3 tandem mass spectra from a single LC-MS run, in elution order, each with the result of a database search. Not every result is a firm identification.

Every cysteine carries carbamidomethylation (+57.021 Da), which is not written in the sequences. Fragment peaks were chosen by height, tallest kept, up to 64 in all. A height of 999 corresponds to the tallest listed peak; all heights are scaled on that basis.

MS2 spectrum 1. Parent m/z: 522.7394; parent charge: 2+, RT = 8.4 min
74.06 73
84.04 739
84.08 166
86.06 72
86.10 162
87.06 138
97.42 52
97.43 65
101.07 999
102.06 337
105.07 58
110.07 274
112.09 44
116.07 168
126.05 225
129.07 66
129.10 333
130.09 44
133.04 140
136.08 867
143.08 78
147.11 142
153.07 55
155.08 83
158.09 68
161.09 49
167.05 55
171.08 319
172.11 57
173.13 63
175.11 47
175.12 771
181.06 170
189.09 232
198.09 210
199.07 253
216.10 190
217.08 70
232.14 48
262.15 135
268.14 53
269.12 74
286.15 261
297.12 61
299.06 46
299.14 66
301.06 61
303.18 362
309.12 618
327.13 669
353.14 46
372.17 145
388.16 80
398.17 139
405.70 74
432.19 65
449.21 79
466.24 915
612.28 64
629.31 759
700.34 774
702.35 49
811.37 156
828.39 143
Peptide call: ESQAYYQR
Conf.: 0.98
Calculated monoisotopic mass: 1043.4672 Da
Error: -2.8 ppm
Backbone bonds with an ion: 6 of 7
Measured neutral mass: 1043.464 Da
Assignments:
84.04  imm. E-H2O
101.07  imm. Q
102.06  a1+
112.09  imm. R-NH3
136.08  imm. Y
158.09  y1-NH3+
175.12  y1+
189.09  a2+
198.09  int SQ-H2O
199.07  b2-H2O+
216.10  int SQ
217.08  b2+
286.15  y2-NH3+
303.18  y2+
327.13  b3-H2O+
398.17  b4-H2O+
449.21  y3-NH3+
466.24  y3+
612.28  y4-NH3+
629.31  y4+
700.34  y5+
811.37  y6-NH3+
828.39  y6+

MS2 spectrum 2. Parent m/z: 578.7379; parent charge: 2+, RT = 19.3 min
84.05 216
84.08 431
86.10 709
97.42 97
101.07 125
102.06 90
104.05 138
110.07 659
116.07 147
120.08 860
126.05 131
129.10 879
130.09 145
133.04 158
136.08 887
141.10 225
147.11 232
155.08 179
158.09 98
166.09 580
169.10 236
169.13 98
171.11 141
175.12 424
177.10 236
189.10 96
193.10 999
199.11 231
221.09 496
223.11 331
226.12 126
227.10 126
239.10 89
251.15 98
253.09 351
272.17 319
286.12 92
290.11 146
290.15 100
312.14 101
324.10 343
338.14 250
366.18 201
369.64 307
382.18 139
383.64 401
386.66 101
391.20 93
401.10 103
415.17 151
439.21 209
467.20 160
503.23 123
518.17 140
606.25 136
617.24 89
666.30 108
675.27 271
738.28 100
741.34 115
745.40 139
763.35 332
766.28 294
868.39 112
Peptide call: no peptide assigned
Measured neutral mass: 1155.461 Da

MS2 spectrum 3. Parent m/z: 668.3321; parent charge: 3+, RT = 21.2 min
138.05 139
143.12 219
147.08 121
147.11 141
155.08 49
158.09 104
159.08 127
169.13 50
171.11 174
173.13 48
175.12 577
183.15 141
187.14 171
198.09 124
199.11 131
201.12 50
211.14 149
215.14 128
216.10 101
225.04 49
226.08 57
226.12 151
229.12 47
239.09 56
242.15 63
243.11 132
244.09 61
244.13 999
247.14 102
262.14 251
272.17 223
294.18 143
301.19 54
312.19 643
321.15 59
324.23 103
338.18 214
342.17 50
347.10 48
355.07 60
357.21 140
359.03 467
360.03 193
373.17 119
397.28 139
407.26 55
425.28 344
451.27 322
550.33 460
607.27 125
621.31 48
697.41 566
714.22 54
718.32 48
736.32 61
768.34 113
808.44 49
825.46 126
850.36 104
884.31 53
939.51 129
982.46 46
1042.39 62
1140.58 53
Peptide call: KYNSQNQSNNQFVLYR
Conf.: 0.99
Calculated monoisotopic mass: 2001.9657 Da
Error: +4.4 ppm
Backbone bonds with an ion: 9 of 15
Measured neutral mass: 2001.974 Da
Assignments:
158.09  y1-NH3+
175.12  y1+
321.15  y2-NH3+
338.18  y2+
451.27  y3+
550.33  y4+
621.31  b5+
697.41  y5+
718.32  b6-NH3+
768.34  b13-NH3++
808.44  y6-NH3+
825.46  y6+
939.51  y7+
1140.58  y9+

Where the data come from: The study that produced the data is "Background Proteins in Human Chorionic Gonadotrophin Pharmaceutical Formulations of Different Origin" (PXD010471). The sample material stems from Homo sapiens. The study surveys proteins other than human chorionic gonadotrophin in commercial hCG pharmaceutical formulations. Several batches of urine-derived products and one recombinant product were digested and analysed by shotgun proteomics to identify contaminating urinary proteins. Protein cleavage by trypsin. Instrument: Q Exactive, HCD.